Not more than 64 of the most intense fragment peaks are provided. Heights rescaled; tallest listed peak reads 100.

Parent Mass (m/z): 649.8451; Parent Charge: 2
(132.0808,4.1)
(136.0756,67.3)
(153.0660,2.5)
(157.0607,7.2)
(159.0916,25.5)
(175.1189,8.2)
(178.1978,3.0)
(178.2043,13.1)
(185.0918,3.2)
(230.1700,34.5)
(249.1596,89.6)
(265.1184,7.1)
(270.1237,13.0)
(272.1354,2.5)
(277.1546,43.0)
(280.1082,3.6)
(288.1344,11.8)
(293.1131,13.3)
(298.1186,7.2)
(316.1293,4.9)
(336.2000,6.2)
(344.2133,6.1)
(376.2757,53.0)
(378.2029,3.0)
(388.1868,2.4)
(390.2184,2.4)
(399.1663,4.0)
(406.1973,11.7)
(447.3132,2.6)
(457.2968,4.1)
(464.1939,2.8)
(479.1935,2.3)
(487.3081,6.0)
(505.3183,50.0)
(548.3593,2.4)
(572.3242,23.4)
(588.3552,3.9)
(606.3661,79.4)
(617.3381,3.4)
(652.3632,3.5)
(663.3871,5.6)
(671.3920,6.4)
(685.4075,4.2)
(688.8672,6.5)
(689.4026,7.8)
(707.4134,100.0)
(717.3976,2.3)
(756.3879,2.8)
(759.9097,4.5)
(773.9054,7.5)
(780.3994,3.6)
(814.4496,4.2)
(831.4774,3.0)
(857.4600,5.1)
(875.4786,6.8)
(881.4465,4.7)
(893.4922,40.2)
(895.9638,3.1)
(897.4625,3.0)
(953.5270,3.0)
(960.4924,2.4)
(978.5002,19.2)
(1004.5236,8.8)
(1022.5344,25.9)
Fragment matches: 376.28 = y1+ +K[+229.1629]; 505.32 = y2+ +E; 606.37 = y3+ +T; 707.41 = y4+ +T; 893.49 = y5+ +W; 1022.53 = y6+ +E; 277.15 = b2+ +LY; 406.20 = b3+ +E; 487.31 = y2-H2O+; 588.36 = y3-H2O+; 689.40 = y4-H2O+; 875.48 = y5-H2O+; 1004.52 = y6-H2O+; 388.19 = b3-H2O+; 249.16 = a2+; 378.20 = a3+; 265.12 = int. YE-CO; 270.12 = int. WT-H2O; 288.13 = int. WT; 293.11 = int. YE; 298.12 = int. EW-H2O; 316.13 = int. EW; 479.19 = int. YEW; 136.08 = imm Y; 159.09 = imm W; 230.17 = intact tag
Call: LYEWTTEK[+229.1629], 99%
PTMs: a TMT 6/10/11-plex tag on K8; Precursor mass error: -0.0 ppm; Bonds covered: 6 of 7; Protein match: DNA damage-binding protein 1 (Ddb1, Q3U1J4); Position in protein: 890-897; Neutral mass: 1297.676 Da; Stretches of unproven order: L1-Y2

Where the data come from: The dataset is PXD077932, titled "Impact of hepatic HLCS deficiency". The sample was taken from Mus musculus. Sample details: run type: fraction series; material: liver; genotype: Hlcs floxed; time: 24 h fasted; tmt mix: eGFP-injected control and iCre-injected Hlcs liver knockout; fraction: 15. The sample was digested using trypsin. Setup: Orbitrap Fusion Lumos, HCD.